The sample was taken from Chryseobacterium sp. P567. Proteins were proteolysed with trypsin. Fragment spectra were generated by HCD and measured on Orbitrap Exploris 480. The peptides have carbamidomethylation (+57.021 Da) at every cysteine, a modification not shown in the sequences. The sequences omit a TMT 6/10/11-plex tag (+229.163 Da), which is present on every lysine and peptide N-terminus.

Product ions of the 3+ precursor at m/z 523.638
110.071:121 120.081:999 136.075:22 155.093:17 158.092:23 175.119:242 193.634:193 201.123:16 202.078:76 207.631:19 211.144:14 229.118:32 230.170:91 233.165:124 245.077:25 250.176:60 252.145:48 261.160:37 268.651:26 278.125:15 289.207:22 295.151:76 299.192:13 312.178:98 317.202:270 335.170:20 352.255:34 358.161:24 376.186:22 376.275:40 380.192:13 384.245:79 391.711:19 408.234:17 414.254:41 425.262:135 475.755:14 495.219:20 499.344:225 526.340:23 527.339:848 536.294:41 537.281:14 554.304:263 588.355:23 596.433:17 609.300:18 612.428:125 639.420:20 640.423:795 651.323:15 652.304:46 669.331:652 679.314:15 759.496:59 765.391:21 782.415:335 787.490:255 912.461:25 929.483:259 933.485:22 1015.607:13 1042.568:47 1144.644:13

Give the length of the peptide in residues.
The peptide has 11 residues.

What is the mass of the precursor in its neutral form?
1567.892 Da, found by subtracting 1.00728 from the m/z and multiplying the difference by 3.

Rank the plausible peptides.
SPILFIDEIHR
Conf.: 0.99
Other candidates: none

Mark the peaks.
110.07,Imm-H
120.08,Imm-F
158.09,y1-NH3+
175.12,y1+
201.12,int(ID-CO)
211.14,int(PI)
229.12,int(ID)
230.17,tag ion
233.17,int(LF-CO)
245.08,int(DE)
261.16,int(LF)
268.65,y4-H2O++
289.21,a1+
295.15,y2-NH3+
312.18,y2+
317.20,b1+
335.17,y5++
358.16,int(IDE)
376.19,int(FID)
380.19,int(EIH)
391.71,y6++
408.23,y3-NH3+
414.25,b2+
425.26,y3+
495.22,int(DEIH)
499.34,a3+
527.34,b3+
536.29,y4-H2O+
537.28,y4-NH3+
554.30,y4+
612.43,a4+
640.42,b4+
651.32,y5-H2O+
652.30,y5-NH3+
669.33,y5+
759.50,a5+
765.39,y6-NH3+
782.42,y6+
787.49,b5+
912.46,y7-NH3+
929.48,y7+
1015.61,b7+
1042.57,y8+
1144.64,b8+

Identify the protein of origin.
Replication-associated recombination protein A (EG352_22725, A0AAD1DX97, Chryseobacterium indologenes), residues 99 to 109 (other genes whose proteins hold it: 4).